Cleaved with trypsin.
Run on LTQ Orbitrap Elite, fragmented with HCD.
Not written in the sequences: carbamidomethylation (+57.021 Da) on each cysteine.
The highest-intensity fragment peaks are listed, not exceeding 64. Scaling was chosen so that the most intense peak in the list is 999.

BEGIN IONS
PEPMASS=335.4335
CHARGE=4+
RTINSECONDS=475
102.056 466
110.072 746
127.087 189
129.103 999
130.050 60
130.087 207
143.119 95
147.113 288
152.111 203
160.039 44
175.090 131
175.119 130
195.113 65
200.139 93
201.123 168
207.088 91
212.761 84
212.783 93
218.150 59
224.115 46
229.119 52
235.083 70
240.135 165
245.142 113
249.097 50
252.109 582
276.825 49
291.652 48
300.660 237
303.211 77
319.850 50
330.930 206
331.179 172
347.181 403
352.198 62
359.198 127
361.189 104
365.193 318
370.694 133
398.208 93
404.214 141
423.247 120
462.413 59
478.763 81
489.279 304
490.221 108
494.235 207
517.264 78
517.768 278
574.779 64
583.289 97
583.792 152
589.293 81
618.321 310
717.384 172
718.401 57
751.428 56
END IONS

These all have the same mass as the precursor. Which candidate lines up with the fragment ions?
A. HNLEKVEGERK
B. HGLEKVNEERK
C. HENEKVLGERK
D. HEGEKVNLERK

The answer is A. For the b and y ions, the match counts are 13 for A, 4 for B, 6 for C and 4 for D.

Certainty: very strong, 99%
Explained peaks: imm. E = 102.056, imm. H = 110.072, y(1)-H2O = 129.103, y(1)-NH3 = 130.087, y(1) = 147.113, y(2)^2+ = 152.111, internal VE-CO = 201.123, a(2) = 224.115, internal VE = 229.119, b(2)-NH3 = 235.083, y(4)^2+ = 245.142, b(2) = 252.109, y(5)-H2O^2+ = 300.660, y(2) = 303.211, precursor-H2O^4+ = 330.930, precursor-NH3^4+ = 331.179, b(3)-H2O = 347.181, b(6)-H2O^2+ = 352.198, y(6)^2+ = 359.198, b(3) = 365.193, b(10)^3+ = 398.208, y(7)^2+ = 423.247, y(8)-H2O^2+ = 478.763, y(4) = 489.279, b(4) = 494.235, y(5) = 618.321, y(6) = 717.384